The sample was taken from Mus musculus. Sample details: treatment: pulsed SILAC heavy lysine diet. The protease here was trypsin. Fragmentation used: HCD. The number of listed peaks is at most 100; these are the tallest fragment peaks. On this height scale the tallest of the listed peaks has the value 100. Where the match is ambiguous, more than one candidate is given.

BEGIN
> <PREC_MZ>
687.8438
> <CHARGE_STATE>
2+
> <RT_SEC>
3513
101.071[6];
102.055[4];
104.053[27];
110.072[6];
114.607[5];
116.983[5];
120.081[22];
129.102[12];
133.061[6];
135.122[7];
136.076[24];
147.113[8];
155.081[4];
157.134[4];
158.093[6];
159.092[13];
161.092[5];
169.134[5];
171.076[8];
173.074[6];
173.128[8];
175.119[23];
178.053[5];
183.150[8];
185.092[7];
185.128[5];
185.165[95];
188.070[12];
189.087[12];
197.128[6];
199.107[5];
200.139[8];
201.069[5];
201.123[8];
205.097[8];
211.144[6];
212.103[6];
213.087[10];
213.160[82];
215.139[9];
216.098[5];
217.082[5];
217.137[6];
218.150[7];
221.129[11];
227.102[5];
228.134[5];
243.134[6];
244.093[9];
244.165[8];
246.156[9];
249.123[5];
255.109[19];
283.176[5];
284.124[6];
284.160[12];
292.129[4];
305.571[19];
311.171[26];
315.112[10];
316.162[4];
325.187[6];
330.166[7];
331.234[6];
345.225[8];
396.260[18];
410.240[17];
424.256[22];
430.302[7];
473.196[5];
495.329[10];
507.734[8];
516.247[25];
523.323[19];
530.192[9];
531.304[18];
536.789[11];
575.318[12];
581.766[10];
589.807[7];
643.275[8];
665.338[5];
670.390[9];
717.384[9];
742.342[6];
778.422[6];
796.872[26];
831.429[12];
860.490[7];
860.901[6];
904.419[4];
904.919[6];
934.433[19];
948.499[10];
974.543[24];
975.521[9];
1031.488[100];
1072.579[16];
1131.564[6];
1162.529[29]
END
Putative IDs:
1. VIMPCNWWVAR (99%)
Modifications: none
Molecular formula: C64H95N17O13S2
Error: -0.5 ppm
Backbone bonds with an ion: 9 of 10
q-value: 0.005
Source protein: Tenomodulin (Tnmd, Q9EP64)
Taxon: Mus musculus
What each peak is: immonium M = 104.05; y1-NH3 = 158.09; immonium W = 159.09; y1 = 175.12; a2 = 185.17; b2 = 213.16; y2 = 246.16; internal PCN = 315.11; y3 = 345.23; y8-NH3^2 = 507.73; y8^2 = 516.25; y4 = 531.30; y9^2 = 581.77; y5 = 717.38; y6 = 831.43; y7 = 934.43; y8 = 1031.49; y9 = 1162.53